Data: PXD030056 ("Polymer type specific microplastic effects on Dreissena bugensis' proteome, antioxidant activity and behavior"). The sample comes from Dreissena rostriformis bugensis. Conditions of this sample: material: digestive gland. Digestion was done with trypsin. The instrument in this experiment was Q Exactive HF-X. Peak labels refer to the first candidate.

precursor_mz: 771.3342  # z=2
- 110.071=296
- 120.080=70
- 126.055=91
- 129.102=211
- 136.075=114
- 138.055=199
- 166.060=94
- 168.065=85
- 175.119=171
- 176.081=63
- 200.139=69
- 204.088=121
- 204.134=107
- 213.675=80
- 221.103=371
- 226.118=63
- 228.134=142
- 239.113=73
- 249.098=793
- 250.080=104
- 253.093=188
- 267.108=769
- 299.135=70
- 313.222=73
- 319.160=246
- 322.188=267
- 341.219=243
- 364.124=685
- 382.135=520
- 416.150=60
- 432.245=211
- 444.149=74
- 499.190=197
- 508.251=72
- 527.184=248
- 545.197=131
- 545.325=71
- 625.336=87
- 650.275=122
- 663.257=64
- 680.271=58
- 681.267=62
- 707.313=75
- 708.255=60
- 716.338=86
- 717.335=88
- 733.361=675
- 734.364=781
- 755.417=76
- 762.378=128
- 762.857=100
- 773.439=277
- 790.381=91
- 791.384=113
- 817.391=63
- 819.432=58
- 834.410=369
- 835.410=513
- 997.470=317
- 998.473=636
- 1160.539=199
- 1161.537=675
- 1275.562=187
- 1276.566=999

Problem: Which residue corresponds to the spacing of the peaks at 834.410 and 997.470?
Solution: Gap: 163.060 | Match: tyrosine (Y) | Residue mass: 163.063

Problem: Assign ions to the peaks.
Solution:
mz,ion
175.119,y1 +R
322.188,y2 +F
508.251,y4 +GE
733.361,y6 +PQ
834.410,y7 +T
997.470,y8 +Y
1160.539,y9 +Y
1275.562,y10 +D
267.108,b2 +EH
382.135,b3 +D
545.197,b4 +Y
708.255,b5 +Y
716.338,y6-NH3
249.098,b2-H2O
364.124,b3-H2O
527.184,b4-H2O
239.113,a2
680.271,a5
226.118,PQ internal
253.093,HD internal
110.071,imm H
120.080,imm F
136.075,imm Y

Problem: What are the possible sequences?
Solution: EHDYYTPQGEFR
Assignment confidence: very strong, 99%